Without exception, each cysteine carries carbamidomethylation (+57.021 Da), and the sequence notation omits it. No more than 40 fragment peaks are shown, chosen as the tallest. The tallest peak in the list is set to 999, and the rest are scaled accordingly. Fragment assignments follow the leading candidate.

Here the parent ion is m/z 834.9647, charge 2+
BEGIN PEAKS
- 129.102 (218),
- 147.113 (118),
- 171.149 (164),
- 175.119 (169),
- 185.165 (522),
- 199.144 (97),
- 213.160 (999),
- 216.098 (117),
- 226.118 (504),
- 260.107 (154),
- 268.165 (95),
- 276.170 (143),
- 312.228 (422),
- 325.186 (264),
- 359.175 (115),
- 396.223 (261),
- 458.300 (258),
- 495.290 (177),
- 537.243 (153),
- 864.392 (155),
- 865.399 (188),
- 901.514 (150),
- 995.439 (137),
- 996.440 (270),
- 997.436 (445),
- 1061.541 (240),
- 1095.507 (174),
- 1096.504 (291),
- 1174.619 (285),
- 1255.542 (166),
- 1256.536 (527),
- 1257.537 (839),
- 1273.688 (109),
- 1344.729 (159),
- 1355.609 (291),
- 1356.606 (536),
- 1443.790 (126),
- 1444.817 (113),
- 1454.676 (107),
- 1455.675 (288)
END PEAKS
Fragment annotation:
  147.113 y1
  901.514 y10
  1061.541 y11
  1174.619 y12
  1273.688 y13
  1344.729 y14
  1443.790 y15
  226.118 b2
  325.186 b3
  396.223 b4
  495.290 b5
  129.102 y1-H2O
ID: PQVAVICGSGLGGLVNK
Match confidence: very likely, 90%
Other candidates: none
Chemical formula: C72H125N21O22S | Calculated mass: 1667.9029 Da | Error: +7.2 ppm | Measured neutral mass: 1667.915 Da

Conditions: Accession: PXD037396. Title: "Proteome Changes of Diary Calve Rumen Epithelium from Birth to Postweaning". Sample species: Bos taurus. Conditions of this sample: strain: Holstein; material: rumen epithelium. Protease used: trypsin. MS2 spectra: HCD, acquired on Q Exactive HF.